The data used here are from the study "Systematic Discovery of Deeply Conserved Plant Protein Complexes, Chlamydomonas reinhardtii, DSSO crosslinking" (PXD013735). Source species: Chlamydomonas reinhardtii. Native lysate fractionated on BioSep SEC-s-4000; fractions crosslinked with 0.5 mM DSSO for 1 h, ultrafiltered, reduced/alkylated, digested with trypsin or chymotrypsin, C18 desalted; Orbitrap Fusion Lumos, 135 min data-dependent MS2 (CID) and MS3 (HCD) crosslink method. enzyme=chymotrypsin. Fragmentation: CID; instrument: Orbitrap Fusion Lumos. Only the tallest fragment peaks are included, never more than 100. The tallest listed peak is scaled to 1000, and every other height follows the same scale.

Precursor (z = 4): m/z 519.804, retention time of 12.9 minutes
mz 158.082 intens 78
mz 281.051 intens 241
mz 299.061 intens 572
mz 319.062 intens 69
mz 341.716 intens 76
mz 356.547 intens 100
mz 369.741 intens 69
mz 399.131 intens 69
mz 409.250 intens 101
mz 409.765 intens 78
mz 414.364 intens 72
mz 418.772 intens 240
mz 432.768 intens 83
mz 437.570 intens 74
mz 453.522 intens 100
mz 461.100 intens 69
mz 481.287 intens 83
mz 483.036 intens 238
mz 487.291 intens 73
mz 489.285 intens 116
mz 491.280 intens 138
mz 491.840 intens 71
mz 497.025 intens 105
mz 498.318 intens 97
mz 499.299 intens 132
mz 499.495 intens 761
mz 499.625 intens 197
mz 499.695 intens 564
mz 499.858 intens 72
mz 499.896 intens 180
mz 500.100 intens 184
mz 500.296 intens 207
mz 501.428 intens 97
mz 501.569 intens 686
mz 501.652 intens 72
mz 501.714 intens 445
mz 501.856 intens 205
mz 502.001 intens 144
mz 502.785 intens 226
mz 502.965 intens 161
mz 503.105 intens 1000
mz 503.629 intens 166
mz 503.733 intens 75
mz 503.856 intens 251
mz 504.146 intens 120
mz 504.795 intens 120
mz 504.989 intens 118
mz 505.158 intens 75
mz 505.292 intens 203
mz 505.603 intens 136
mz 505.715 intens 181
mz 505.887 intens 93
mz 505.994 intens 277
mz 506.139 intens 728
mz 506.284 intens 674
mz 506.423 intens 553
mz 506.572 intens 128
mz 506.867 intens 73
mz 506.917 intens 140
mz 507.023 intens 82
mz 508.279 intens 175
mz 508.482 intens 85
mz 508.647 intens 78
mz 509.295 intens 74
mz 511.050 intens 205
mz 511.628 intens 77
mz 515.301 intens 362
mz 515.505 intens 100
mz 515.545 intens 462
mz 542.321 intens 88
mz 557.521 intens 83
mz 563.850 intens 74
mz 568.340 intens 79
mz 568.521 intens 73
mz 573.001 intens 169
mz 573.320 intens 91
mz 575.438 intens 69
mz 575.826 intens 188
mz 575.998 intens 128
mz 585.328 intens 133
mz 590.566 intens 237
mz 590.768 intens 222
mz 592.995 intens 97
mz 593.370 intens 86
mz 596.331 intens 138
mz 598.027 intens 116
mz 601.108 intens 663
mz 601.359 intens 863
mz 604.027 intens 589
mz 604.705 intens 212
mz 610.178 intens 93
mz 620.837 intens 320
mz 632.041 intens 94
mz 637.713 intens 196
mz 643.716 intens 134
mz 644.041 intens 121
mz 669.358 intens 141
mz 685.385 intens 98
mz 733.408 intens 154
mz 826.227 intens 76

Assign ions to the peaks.
* 418.772 = y7++
* 669.358 = y11++
* 733.408 = y12++
* 498.318 = b4
* 499.299 = b8++
* 620.837 = b10++
* 499.625 = b12+++
* 542.321 = b13+++
* 604.027 = b15+++
* 637.713 = b16+++
* 409.765 = y7-H2O++
* 596.331 = y10-NH3++
* 481.287 = b4-NH3
* 515.301 = parent-H2O++++
* 515.545 = parent-NH3++++

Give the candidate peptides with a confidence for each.
- VRNKIKEENEKKKGKTF (99%)

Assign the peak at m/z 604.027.
m/z 604.027: b15+++, the first 15 residues (VRNKIKEENEKKKGK), charge 3+.

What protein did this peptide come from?
Uncharacterized protein (CHLRE_14g617900v5, A8HNX3), residues 69 to 85.

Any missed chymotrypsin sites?
It has none.